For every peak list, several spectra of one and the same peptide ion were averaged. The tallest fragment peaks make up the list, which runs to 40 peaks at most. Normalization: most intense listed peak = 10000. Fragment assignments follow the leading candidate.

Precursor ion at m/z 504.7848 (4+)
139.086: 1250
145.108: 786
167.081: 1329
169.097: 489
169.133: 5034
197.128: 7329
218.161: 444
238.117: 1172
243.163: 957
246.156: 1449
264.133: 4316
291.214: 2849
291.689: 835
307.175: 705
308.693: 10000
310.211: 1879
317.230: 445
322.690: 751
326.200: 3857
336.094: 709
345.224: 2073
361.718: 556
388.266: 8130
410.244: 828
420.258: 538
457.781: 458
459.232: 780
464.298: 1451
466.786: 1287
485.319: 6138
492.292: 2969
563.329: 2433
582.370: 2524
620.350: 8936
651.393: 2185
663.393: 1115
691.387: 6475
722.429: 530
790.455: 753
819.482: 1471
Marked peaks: 291.214 is y1; 388.266 is y2; 485.319 is y3; 243.163 is y3^2; 582.370 is y4; 291.689 is y4^2; 459.232 is y7^2; 246.156 is b1; 345.224 is b2; 492.292 is b3; 563.329 is b4; 620.350 is b5; 691.387 is b6; 790.455 is b7; 651.393 is y5-H3PO4; 326.200 is y5-H3PO4^2; 722.429 is y6-H3PO4; 361.718 is y6-H3PO4^2; 819.482 is y7-H3PO4; 410.244 is y7-H3PO4^2; 466.786 is y8-H3PO4^2; 218.161 is a1; 317.230 is a2; 464.298 is a3; 663.393 is a6; 169.097 is int(PA); 169.133 is int(VP-CO); 197.128 is int(VP); 310.211 is int(PVL); 336.094 is int(PAS(ph)); 145.108 is whole tag
Proposed peptide: (itraq4)-TVFAGAVPVLPAS(ph)PPPK(itraq4)
Probability correct: 99%
Elemental formula: C87[13C]6H151N20[15N]2O25P | Theoretical neutral mass: 2015.1100 Da | Protein match: Epidermal growth factor receptor substrate 15-like 1 (Eps15l1, Q60902)

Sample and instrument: Sample organism: Mus musculus. Acquired with HCD fragmentation.